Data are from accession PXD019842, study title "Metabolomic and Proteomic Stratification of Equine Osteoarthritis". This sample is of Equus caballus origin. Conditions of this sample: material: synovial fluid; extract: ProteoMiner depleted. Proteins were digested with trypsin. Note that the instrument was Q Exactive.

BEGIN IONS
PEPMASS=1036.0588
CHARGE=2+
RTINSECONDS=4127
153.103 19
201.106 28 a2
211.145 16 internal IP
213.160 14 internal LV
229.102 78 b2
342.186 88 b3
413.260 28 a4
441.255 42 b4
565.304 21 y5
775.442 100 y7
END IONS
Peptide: PMLVLASGDNQGIPIMSSIK (0.90)
PTMs: none; Elemental formula: C90H155N23O28S2; Backbone bonds with an ion: 5 of 19; Protein: Phosphatidylcholine-sterol acyltransferase (LCAT, F6ZJP9); Protein positions: 243-262; Precursor neutral mass: 2070.103 Da; Residues whose order the peaks leave open: P1-M2, L5-I13, P14-I15, M16-K20